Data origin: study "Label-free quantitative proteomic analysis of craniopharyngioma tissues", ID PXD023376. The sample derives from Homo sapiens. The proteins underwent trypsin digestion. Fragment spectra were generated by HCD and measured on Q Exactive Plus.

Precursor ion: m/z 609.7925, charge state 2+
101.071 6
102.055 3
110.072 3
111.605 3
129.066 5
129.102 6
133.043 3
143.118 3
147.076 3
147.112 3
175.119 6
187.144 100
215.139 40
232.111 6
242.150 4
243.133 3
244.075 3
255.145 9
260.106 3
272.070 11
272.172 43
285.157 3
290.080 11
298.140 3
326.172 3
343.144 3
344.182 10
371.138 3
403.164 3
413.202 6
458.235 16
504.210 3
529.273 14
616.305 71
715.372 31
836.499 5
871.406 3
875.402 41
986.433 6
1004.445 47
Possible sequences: {"TLEC[Carbamidomethyl]VSAGEPR": 0.99}
Chemical formula: C49H83N15O19S
Calculated mass: 1217.5710 Da
Backbone bonds with an ion: 8 of 10
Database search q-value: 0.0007
Peptide ends: one end was not made by the enzyme
Residues the ladder does not order: T1-L2, G8-E9
Ions assigned: 101.071 [AG-CO internal]; 102.055 [imm(E)]; 129.066 [AG internal]; 133.043 [imm(C(cam))]; 175.119 [y1]; 187.144 [a2]; 215.139 [b2]; 232.111 [C[Carbamidomethyl]V-CO internal]; 243.133 [LE internal]; 255.145 [y2-NH3]; 260.106 [C[Carbamidomethyl]V internal]; 272.070 [EC[Carbamidomethyl]-H2O internal]; 272.172 [y2]; 290.080 [EC[Carbamidomethyl] internal]; 326.172 [b3-H2O]; 344.182 [b3]; 403.164 [LEC[Carbamidomethyl] internal]; 458.235 [y4]; 504.210 [b4]; 529.273 [y5]; 616.305 [y6]; 715.372 [y7]; 875.402 [y8]; 986.433 [y9-H2O]; 1004.445 [y9]